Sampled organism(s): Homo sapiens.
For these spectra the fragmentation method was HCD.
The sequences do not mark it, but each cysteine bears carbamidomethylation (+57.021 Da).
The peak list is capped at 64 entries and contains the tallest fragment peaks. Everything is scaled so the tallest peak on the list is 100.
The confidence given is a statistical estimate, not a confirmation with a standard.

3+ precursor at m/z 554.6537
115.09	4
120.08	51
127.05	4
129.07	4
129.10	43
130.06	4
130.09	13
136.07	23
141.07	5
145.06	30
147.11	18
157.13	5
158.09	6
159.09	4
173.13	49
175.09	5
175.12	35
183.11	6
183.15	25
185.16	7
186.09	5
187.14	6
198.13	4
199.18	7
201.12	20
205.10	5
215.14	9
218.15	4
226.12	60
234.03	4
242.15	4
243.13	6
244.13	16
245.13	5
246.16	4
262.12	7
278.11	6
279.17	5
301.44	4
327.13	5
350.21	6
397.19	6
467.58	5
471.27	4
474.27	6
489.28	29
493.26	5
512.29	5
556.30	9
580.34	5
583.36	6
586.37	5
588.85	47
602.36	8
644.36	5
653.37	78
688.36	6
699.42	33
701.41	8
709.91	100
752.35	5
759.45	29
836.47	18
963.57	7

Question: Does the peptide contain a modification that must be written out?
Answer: Yes (carbamylation on the N-terminus).

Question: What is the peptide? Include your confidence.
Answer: (carb)-TVLEALRHPIQVSR
Confidence: near certain
Next best: none close

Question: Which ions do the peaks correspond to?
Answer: 145.06 is b1 | 158.09 is y1-NH3 | 175.12 is y1 | 215.14 is int(LE-CO) | 226.12 is b2-H2O | 242.15 is int(IQ) | 243.13 is int(LE) | 244.13 is b2 | 245.13 is y2-NH3 | 350.21 is y6 2+ | 471.27 is y4-H2O | 489.28 is y4 | 580.34 is y10-NH3 2+ | 588.85 is y10 2+ | 602.36 is y5 | 644.36 is y11-H2O 2+ | 653.37 is y11 2+ | 699.42 is y6 | 701.41 is y12-NH3 2+ | 709.91 is y12 2+ | 759.45 is y13 2+ | 836.47 is y7

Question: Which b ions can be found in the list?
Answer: b1 and b2.

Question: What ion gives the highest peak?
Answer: The peak at m/z 709.91 belongs to y12 2+, i.e. the last 12 residues (LEALRHPIQVSR), charge 2+.